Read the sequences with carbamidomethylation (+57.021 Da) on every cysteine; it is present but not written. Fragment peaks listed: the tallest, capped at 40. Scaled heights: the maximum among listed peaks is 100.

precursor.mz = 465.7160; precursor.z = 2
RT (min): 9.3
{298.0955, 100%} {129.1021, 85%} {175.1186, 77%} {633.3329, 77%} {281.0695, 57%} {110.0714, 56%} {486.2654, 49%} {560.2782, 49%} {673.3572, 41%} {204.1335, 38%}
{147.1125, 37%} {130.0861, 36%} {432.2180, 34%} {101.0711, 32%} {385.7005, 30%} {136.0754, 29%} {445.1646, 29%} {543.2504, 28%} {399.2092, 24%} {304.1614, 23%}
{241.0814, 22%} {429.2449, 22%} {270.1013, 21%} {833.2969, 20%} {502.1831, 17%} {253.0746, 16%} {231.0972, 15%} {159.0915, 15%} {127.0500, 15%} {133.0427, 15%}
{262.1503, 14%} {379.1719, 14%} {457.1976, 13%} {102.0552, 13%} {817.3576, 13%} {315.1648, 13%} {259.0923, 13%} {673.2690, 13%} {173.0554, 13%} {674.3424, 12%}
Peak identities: 147.1125 = y1 | 204.1335 = y2 | 429.2449 = y4 | 486.2654 = y5 | 633.3329 = y6 | 385.7005 = y7^2+ | 298.0955 = b2 | 445.1646 = b3 | 502.1831 = b4 | 129.1021 = y1-18 | 130.0861 = y1-17 | 315.1648 = y3-17 | 133.0427 = a1 | 270.1013 = a2 | 457.1976 = p-17^2+ | 101.0711 = Imm-Q | 110.0714 = Imm-H
ID: CHFGPQGK, 99%
Modifications: only the fixed ones
Elemental formula: C40H59N13O11S
Calculated monoisotopic mass: 929.4178 Da
Precursor mass error: -0.3 ppm
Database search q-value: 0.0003
Source protein: Myosin heavy chain, striated muscle-like isoform X1 (LOC116299520, A0A6P8IE54)
Protein positions: 246-253
Observed mass: 929.417 Da

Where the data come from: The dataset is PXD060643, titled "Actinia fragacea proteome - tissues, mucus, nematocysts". The sample was prepared from Actinia fragacea. Conditions of this sample: material: nematocysts; extract: SDT buffer protein extract, trypsin digest. Digestion was done with trypsin. Source instrument: Q Exactive HF.